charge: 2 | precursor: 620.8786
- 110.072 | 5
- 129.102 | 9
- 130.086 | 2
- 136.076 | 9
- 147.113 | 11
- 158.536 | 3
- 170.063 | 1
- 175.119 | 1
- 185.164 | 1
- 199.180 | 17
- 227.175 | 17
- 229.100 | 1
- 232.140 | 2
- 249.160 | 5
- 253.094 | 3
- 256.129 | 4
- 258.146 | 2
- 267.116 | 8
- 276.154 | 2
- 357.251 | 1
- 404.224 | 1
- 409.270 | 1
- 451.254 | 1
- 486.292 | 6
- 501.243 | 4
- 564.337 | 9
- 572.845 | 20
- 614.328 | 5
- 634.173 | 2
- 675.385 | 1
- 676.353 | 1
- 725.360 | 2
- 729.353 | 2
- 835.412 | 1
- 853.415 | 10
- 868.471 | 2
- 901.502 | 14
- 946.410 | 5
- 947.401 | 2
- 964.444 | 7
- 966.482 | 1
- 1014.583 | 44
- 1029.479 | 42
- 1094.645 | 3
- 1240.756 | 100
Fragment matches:
- 147.113: y1
- 276.154: y2
- 486.292: y4
- 901.502: y8
- 451.254: y8(2+)
- 1014.583: y9
- 564.337: y10(2+)
- 227.175: b2
- 1094.645: b10
- 129.102: y1-H2O
- 130.086: y1-NH3
- 258.146: y2-H2O
- 199.180: a2
- 1240.756: prec
Likeliest peptide: LLLGTKEPLEK
Confidence in the match: 99%
Monoisotopic mass: 1239.7438 Da; Error: -1.0 ppm; Share of listed intensity explained: 61%; Bond coverage: 6 of 10; Taxon: Homo sapiens; Measured neutral mass: 1239.743 Da; Residues whose order the peaks leave open: G4-E7, P8-L9

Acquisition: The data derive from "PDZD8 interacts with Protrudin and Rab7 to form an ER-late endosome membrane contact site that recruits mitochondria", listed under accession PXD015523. organism=Homo sapiens. Sample conditions: strain: HCT116; material: cells; treatment: DSP crosslinking; extract: immunoprecipitation, on-bead tryptic digest. Protein cleavage by trypsin. Which instrument? Q Exactive Plus. The peak lists were processed by MaxQuant, which moves fragments of known charge to their 1+ m/z.